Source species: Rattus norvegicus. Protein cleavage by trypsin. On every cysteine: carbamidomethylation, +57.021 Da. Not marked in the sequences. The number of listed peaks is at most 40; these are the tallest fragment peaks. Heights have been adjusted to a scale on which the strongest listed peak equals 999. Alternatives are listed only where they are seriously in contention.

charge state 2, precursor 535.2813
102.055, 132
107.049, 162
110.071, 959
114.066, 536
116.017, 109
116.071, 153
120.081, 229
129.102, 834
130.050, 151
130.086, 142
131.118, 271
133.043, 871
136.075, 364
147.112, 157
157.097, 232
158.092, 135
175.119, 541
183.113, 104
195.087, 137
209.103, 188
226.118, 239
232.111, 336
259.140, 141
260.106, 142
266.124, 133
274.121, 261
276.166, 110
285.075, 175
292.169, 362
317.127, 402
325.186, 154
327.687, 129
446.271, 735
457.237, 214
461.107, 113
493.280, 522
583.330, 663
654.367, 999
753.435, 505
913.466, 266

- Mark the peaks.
  175.119 -> y1, 276.166 -> y2, 446.271 -> y4, 583.330 -> y5, 292.169 -> y5++, 654.367 -> y6, 327.687 -> y6++, 753.435 -> y7, 913.466 -> y8, 457.237 -> y8++, 157.097 -> b1, 317.127 -> b2, 158.092 -> y1-NH3, 259.140 -> y2-NH3, 129.102 -> a1, 195.087 -> int HG, 209.103 -> int AH, 232.111 -> int CV-CO, 260.106 -> int CV, 266.124 -> int AHG, 110.071 -> Imm-H, 133.043 -> Imm-C(cam)

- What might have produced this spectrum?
  [Carbamyl]-LCVAHGITR
Estimated probability: 0.90